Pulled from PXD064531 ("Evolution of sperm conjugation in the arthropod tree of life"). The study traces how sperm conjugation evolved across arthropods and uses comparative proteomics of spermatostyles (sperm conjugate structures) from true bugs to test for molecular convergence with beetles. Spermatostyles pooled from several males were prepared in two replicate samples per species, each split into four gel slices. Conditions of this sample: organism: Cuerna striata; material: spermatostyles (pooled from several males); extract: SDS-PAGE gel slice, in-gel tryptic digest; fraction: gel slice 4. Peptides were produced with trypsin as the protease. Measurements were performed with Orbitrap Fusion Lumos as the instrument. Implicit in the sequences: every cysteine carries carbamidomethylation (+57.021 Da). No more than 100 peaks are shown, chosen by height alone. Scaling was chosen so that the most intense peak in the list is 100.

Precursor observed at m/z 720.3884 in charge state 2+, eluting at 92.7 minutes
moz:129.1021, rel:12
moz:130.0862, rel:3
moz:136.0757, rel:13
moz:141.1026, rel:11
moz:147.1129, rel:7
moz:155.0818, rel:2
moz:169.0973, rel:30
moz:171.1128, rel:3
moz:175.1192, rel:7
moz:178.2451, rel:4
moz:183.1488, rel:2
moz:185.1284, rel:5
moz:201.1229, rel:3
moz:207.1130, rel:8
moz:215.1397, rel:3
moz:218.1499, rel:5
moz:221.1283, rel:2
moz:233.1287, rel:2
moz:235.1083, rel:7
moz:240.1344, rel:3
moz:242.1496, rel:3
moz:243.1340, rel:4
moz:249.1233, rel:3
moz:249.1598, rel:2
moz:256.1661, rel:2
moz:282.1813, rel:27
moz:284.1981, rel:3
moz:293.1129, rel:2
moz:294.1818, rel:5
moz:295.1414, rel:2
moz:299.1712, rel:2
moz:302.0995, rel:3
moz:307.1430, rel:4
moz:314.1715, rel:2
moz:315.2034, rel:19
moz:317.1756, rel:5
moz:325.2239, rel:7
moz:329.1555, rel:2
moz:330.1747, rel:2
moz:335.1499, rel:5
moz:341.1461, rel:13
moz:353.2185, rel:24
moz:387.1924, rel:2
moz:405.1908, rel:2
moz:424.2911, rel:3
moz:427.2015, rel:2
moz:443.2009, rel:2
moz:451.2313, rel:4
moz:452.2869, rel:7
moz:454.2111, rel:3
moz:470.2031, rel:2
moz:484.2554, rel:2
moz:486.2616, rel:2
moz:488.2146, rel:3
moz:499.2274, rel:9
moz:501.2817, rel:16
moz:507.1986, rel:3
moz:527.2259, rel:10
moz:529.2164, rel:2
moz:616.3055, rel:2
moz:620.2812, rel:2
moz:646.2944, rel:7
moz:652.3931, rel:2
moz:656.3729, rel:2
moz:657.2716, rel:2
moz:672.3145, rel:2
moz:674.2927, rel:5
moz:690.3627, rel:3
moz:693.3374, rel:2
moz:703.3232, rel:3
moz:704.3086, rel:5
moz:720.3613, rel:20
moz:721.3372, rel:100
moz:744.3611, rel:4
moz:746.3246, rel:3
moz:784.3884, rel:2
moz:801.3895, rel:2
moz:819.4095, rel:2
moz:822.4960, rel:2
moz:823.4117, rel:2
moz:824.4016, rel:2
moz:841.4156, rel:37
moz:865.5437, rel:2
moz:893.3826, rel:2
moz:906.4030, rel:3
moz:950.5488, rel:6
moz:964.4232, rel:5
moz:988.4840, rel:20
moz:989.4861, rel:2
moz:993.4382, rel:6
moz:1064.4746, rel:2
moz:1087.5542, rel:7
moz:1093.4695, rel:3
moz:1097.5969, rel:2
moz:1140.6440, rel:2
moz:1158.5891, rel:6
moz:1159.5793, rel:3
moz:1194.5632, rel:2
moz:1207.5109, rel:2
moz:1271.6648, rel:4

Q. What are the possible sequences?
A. {"PALAVFPGADWPAK": "secure, 99%"}

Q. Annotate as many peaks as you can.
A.
841.4156 → y8
169.0973 → b2
282.1813 → b3
353.2185 → b4
988.4840 → y9
315.2034 → y3
501.2817 → y4
341.1461 → internal PGAD
129.1021 → y1-18
141.1026 → a2
527.2259 → internal PGADW
147.1129 → y1
452.2869 → b5
1087.5542 → y10
325.2239 → a4
1158.5891 → y11
218.1499 → y2
185.1284 → internal AL
744.3611 → y7
1271.6648 → y12
201.1229 → y2-17
284.1981 → internal LAV
171.1128 → internal AV
130.0862 → y1-17
424.2911 → a5
616.3055 → y5
484.2554 → y4-17
256.1661 → internal ALA
155.0818 → internal PG
823.4117 → y8-18
824.4016 → y8-17
989.4861 → y9 iso1
470.2031 → internal ADWP

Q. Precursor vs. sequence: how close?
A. Theoretical m/z 720.3877; mass error +0.9 ppm.

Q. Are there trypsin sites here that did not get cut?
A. Missed cleavages: none.

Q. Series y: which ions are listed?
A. y1, y2, y3, y4, y5, y7, y8, y9, y10, y11 and y12.

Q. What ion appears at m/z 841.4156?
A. mz=841.4156; ion=y8; description=the last 8 residues (PGADWPAK), charge 1+